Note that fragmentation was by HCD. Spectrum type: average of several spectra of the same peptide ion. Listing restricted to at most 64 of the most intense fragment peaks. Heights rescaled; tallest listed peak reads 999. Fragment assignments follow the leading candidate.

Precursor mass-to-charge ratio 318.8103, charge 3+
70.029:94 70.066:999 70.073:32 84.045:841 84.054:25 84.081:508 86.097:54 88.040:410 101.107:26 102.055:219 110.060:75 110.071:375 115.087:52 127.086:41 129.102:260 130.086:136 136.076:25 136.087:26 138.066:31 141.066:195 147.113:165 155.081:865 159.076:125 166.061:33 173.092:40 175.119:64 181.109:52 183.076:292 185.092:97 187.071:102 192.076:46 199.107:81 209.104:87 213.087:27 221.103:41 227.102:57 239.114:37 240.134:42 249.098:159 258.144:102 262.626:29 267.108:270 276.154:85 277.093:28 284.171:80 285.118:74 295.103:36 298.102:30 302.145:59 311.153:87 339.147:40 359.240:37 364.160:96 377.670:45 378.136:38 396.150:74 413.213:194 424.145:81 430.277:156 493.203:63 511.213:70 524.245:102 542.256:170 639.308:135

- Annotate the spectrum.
  imm(P) 70.066 | imm(E-H2O) 84.045 | imm(K-NH3) 84.081 | imm(D) 88.040 | imm(K) 101.107 | a1 102.055 | imm(H) 110.071 | y1-H2O 129.102 | y1-NH3 130.086 | y1 147.113 | a2 173.092 | b2-H2O 183.076 | y2-H2O 258.144 | y4-H2O++ 262.626 | y2 276.154 | b3-H2O 298.102 | y5-H2O++ 311.153 | internal PEH 364.160 | y6++ 377.670 | internal EHE-H2O 378.136 | internal EHE 396.150 | y3 413.213 | internal PEHE 493.203 | y4-H2O 524.245 | y4 542.256 | y5 639.308

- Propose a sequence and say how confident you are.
  EADPEHEK
Estimated confidence: 0.99

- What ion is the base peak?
  At m/z 70.066 the ion is imm(P), which denotes the immonium ion of proline.

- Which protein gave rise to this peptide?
  Calpastatin (Cast, P51125), residues 523 to 530.

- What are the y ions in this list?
  y1, y2, y3, y4, y5 and y6.